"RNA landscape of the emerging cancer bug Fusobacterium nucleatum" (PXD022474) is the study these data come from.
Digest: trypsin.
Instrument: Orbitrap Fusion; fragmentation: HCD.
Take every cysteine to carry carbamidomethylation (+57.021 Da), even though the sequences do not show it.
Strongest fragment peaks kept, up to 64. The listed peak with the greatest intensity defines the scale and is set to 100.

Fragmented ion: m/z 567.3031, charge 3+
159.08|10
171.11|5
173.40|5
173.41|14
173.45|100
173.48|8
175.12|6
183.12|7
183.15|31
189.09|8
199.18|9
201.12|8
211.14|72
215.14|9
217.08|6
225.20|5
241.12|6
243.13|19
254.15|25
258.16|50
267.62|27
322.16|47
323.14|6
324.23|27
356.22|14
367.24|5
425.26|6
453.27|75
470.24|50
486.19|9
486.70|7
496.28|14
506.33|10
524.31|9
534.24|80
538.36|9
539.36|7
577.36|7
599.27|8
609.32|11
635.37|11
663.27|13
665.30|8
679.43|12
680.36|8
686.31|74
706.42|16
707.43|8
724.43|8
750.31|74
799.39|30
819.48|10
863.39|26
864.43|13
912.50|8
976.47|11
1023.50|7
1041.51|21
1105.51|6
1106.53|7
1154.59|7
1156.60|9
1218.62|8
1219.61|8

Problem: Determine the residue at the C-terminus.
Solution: R = arginine.

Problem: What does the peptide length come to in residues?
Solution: Number of residues: 15.

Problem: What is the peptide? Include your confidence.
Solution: ASIPLIEIISEPDM(ox)R (high, 99%)

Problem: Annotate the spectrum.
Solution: 159.08 b2; 175.12 y1; 254.15 b3-H2O; 258.16 y2-CH4SO; 267.62 y4^2+; 322.16 y2; 323.14 y5-H2O^2+; 324.23 internal IPL; 356.22 internal LIE; 453.27 internal PLIE; 470.24 y4-CH4SO; 534.24 y4; 577.36 b6-H2O; 663.27 y5; 686.31 y6-CH4SO; 706.42 b7-H2O; 724.43 b7; 750.31 y6; 799.39 y7-CH4SO; 863.39 y7; 976.47 y8; 1105.51 y9; 1218.62 y10

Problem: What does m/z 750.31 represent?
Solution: m/z 750.31 is y6: the last 6 residues (SEPDMR), charge 1+.

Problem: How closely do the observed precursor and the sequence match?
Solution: Referenced to the computed m/z of 567.3027, the error is +0.7 ppm.

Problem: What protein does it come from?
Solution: Aspartyl/glutamyl-tRNA(Asn/Gln) amidotransferase subunit B (gatB, Q8R680), residues 148 to 162.